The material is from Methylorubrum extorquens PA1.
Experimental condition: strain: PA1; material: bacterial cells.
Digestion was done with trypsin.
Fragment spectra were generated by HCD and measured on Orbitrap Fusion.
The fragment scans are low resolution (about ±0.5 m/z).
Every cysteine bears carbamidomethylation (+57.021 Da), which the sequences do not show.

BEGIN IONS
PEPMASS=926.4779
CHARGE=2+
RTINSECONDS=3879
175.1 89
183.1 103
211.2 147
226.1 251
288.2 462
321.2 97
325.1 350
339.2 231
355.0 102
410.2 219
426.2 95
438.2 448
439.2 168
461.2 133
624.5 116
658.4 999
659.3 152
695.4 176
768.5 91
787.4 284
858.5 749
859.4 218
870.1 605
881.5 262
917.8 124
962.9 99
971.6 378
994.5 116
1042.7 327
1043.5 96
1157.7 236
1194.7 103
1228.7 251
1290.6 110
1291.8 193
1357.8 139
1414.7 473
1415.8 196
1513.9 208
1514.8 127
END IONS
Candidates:
1) LPQVGEADAIAEPSADLR [almost certain, 99%]
Modified residues: none; Elemental formula: C79H130N22O29; Calculated monoisotopic mass: 1850.9374 Da; Error: +2.1 ppm; Matched intensity: 87%; Backbone bonds with an ion: 15 of 17; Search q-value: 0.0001; From protein: GcrA cell cycle regulator (BK022_05830, A0A1S1PBN2); Residues: 7-24; Protein's organism: Methylorubrum extorquens; Precursor neutral mass: 1850.941 Da; Stretches of unproven order: S14-D16
Peak labels: 175.1 y1 | 183.1 a2 | 211.2 b2 | 288.2 y2 | 321.2 b3-H2O | 339.2 b3 | 410.2 a4 | 438.2 b4 | 439.2 b4 M+1 | 624.5 b6 | 658.4 y6 | 659.3 y6 M+1 | 695.4 b7 | 787.4 y7 | 858.5 y8 | 859.4 y8 M+1 | 870.1 y17^2 | 881.5 b9 | 917.8 parent-H2O^2 | 971.6 y9 | 994.5 b10 | 1042.7 y10 | 1043.5 y10 M+1 | 1157.7 y11 | 1194.7 b12 | 1228.7 y12 | 1291.8 b13 | 1357.8 y13 | 1414.7 y14 | 1415.8 y14 M+1 | 1513.9 y15 | 1514.8 y15 M+1